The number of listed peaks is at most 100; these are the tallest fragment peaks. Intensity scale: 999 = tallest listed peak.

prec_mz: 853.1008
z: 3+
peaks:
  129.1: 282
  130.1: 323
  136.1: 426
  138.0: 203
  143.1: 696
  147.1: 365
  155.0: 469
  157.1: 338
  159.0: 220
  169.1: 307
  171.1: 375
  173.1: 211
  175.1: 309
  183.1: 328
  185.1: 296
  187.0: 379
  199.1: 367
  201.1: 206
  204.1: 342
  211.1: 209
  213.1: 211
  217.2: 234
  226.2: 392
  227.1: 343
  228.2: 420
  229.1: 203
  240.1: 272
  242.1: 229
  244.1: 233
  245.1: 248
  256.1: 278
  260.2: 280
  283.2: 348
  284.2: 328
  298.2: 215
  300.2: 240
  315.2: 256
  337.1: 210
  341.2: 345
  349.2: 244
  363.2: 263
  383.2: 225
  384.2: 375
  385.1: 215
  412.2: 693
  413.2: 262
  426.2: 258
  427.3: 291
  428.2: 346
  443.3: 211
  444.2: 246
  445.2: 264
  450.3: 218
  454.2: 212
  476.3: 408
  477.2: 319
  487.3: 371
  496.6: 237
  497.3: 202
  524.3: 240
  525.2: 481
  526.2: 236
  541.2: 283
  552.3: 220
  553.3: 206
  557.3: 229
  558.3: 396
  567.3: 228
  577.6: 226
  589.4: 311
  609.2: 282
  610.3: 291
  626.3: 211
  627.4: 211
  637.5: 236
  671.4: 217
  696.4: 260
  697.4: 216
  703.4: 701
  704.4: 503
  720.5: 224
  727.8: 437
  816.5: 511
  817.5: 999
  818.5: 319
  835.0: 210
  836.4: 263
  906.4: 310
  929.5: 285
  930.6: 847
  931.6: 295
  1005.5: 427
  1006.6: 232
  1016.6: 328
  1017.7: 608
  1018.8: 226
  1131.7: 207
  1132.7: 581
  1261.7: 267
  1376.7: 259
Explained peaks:
147.1  y(1)
260.2  y(2)
487.3  y(4)
244.1  y(4)^2
703.4  y(6)
817.5  y(7)
930.6  y(8)
727.8  y(14)^2
171.1  b(2)
300.2  b(3)
428.2  b(5)
627.4  b(7)
129.1  y(1)-H2O
1016.6  y(20)-H3PO4^2
609.2  b(7)-H2O
696.4  b(8)-H3PO4
906.4  b(10)-H3PO4
1005.5  b(11)-H3PO4
929.5  b(20)-H3PO4^2
143.1  a(2)
552.3  b(12)-H3PO4^2 or b(11)^2
818.5  y(7) iso1
931.6  y(8) iso1
1006.6  b(11)-H3PO4 iso1
Peptide: GIEGAQAS(ph)PLVPGAGEIINTDNIIK
Conf.: 0.99
Mods: phosphorylation on S8
Elemental formula: C108H182N29O40P
Calculated mass: 2556.2836 Da
Explained intensity: 29%
Backbone bonds with an ion: 11 of 24
Protein match: ATP-binding cassette sub-family D member 3 (Abcd3, P55096)
Neutral mass: 2556.281 Da

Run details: Taxon: Mus musculus. Tandem mass spectra were obtained on Orbitrap Fusion Lumos. MS2 resolution: low (0.5 m/z tolerance).